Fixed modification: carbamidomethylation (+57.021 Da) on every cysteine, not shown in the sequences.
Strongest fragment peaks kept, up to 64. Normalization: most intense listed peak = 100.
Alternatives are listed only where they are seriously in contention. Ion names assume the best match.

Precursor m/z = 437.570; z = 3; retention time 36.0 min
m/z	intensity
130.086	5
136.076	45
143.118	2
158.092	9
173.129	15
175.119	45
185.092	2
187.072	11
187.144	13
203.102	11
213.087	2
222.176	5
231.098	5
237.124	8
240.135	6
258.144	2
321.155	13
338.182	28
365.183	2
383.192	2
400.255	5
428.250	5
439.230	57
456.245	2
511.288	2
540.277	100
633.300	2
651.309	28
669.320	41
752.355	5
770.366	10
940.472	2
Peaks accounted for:
- y1, 175.119
- y2, 338.182
- y3, 439.230
- y4, 540.277
- y5, 669.320
- y6, 770.366
- y8, 940.472
- b4, 428.250
- y1-NH3, 158.092
- y2-NH3, 321.155
- y5-H2O, 651.309
- y6-H2O, 752.355
- a4, 400.255
- internal TT-H2O, 185.092
- internal EG, 187.072
- internal TT, 203.102
- internal TE-H2O, 213.087
- internal TE, 231.098
- internal KE-H2O, 240.135
- internal KE, 258.144
- imm Y, 136.076
Possible identities: {"IKEGLTETTYR": "99%"}
Modifications: none
Chemical formula: C57H95N15O20
Calculated monoisotopic mass: 1309.6878 Da
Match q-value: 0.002
Measured neutral mass: 1309.688 Da
Order not fixed by the main ion series: I1-E3

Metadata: Enzymatic digestion was performed using trypsin. MS instrument: Q Exactive.